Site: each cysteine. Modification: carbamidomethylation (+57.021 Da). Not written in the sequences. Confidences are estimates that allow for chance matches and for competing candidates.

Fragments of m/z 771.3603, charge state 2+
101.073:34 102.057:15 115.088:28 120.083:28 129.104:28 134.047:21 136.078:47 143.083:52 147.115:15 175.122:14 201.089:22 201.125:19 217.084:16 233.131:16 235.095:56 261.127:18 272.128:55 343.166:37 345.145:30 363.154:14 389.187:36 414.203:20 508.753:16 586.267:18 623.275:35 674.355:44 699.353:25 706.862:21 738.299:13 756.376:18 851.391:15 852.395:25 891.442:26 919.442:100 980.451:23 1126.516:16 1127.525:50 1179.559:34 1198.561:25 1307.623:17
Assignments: y1 +D 134.047 | y2 +T 235.095 | y3 +Q 363.154 | y5 +PY 623.275 | b5 586.267 | b6 +L 699.353 | b7 +G 756.376 | b8 +Y 919.442 | b9++ +P 508.753 | b10 +Y 1179.559 | b11 +Q 1307.623 | y2-H2O 217.084 | y3-H2O 345.145 | a8 891.442 | internal PYQ 389.187 | immonium Q 101.073 | immonium Y 136.078
Rank 1: LGYDHLGYPYQTD (0.99)
Chemical formula: C71H96N16O23
Matched intensity: 48%

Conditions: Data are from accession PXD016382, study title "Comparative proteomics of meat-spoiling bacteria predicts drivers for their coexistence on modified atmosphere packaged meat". Conditions of this sample: material: bacterial cells; medium: meat simulation medium; time: exponential growth phase. Digestion was done with trypsin. The measurements used Q Exactive HF-X as the mass spectrometer and HCD for fragmentation.